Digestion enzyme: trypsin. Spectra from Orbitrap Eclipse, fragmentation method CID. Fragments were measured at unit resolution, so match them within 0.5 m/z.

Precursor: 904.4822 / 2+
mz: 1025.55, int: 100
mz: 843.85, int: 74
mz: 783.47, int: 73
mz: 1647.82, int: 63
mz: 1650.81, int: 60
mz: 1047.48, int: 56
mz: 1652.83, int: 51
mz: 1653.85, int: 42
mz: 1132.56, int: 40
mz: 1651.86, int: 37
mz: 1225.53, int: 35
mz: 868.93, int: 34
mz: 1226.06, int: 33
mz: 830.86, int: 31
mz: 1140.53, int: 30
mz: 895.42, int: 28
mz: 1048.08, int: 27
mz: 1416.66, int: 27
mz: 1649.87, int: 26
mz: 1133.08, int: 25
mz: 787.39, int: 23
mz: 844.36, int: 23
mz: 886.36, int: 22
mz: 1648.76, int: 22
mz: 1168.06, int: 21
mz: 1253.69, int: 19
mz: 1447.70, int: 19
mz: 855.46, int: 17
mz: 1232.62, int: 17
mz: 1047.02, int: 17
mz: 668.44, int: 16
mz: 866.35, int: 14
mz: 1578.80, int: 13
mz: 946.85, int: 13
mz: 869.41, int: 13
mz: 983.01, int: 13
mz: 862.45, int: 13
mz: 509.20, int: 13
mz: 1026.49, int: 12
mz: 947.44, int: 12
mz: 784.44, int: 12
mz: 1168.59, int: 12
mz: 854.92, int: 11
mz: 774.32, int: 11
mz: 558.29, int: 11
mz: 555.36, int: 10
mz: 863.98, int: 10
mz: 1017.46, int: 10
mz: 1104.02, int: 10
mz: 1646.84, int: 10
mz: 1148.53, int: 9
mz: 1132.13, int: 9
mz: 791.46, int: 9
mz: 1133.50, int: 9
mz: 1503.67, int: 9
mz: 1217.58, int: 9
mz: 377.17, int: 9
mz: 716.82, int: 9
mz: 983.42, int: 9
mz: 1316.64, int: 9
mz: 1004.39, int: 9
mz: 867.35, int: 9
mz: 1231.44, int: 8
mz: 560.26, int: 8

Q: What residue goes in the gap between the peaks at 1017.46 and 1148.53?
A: gap=131.07; residue=methionine (M); residue mass=131.04

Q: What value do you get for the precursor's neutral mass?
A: Neutral mass: 1806.950 Da; formula: (m/z − 1.00728) × 2.

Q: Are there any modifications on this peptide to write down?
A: Yes, record a TMTpro tag on the N-terminus.

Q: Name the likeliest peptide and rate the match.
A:
#1 [+304.2071]-SYLDYAMSVIVSR, secure

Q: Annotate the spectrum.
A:
b2 555.36
b3 668.44
y7-NH3 774.32
b4 783.47
b4 isotope 784.44
y7 791.46
y8-H2O 844.36
y8 862.45
parent-H2O++ 895.42
b6 1017.46
y9 1025.55
y9 isotope 1026.49
y10 1140.53
b7 1148.53
b8-H2O 1217.58
y11 1253.69
b9-H2O 1316.64
y12 1416.66
b10 1447.70

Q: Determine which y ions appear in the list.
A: y7, y8, y9, y10, y11 and y12.

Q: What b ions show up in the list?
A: b2, b3, b4, b6, b7 and b10.

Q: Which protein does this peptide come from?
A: DNA gyrase subunit A (gyrA, A0ABY3WC00), residues 33 to 45.